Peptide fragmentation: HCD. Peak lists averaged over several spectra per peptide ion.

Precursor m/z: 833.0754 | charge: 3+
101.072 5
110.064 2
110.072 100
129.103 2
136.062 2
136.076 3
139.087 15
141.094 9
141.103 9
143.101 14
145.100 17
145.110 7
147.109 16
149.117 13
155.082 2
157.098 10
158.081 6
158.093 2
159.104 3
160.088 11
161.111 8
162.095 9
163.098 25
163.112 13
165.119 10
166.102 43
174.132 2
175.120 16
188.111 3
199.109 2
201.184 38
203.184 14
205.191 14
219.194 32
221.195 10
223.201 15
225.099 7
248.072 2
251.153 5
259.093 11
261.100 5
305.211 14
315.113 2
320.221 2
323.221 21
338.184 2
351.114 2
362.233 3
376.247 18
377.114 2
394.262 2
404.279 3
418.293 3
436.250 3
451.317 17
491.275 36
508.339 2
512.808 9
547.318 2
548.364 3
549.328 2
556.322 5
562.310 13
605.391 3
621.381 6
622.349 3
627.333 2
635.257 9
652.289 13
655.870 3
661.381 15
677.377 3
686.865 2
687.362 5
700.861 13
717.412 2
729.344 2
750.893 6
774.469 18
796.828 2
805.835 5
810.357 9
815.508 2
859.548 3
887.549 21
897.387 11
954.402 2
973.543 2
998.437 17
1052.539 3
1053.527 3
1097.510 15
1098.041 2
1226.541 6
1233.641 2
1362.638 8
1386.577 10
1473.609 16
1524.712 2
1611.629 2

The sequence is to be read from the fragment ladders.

The neutral mass of the precursor (m/z 833.0754, 3+) is 2496.204 Da.

The y series is read from the C-terminus and starts from water plus a proton (19.018):
y1 175.120: +156.102 = R
y2 338.184: +163.064 = Y
y ion 652.289: +314.105 = an unassigned stretch
y ion 810.357: +158.068 = a gap consistent with A + S, or G + T
y ion 897.387: +87.030 = S
y ion 998.437: +101.050 = T
y ion 1097.510: +99.073 = V
y ion 1226.541: +129.031 = E
y ion 1386.577: +160.036 = a gap consistent with C + G
y ion 1473.609: +87.032 = S
From the last y ion to the whole peptide (MH+): 1023.60 = an unassigned stretch

b series from the N-terminal end, starting value H+ (1.007):
b1 376.247: +375.240 = A with the terminal +304.21
b2 491.275: +115.028 = maybe D
b3 562.310: +71.035 = A
b4 661.381: +99.071 = V
b5 774.469: +113.088 = L/I
b6 887.549: +113.080 = L/I

Between the cleavages of b 887.549 and y 1473.609, by the precursor mass: 137.06 = H

Sequence with mass gaps: (itraq8)-A<115.028>AVLLHS<160.036>EVTS<158.068><314.105>YR. Read L as L or I.

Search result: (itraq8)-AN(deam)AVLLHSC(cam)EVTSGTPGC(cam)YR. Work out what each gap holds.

Gap 115.028 -> N(deam) (115.027)
Gap 160.036 -> C(cam) (160.031)
Gap 158.068 -> GT (158.069)
Gap 314.105 -> PGC(cam) (314.105)
Total: 2496.204 Da calculated, 2496.204 Da from the precursor.

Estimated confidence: 99%
Interpreted peaks:
- imm(H), 110.072
- imm(Y), 136.076
- int PG, 155.082
- y1-NH3, 158.093
- y1, 175.120
- int TP, 199.109
- int HS, 225.099
- int SC(cam), 248.072
- int LH, 251.153
- cleaved tag, 305.211
- int PGC(cam), 315.113
- y2, 338.184
- b1, 376.247
- int SC(cam)E, 377.114
- b2, 491.275
- b7++, 512.808
- b8-H2O++, 547.318
- b8++, 556.322
- b3, 562.310
- b9-H2O++, 627.333
- y5-NH3, 635.257
- y5, 652.289
- b4, 661.381
- b10++, 700.861
- b5, 774.469
- y14-H2O++, 796.828
- y14++, 805.835
- y7, 810.357
- a6, 859.548
- b6, 887.549
- y8, 897.387
- y9, 998.437
- y10, 1097.510
- y11, 1226.541
- y12, 1386.577
- y13, 1473.609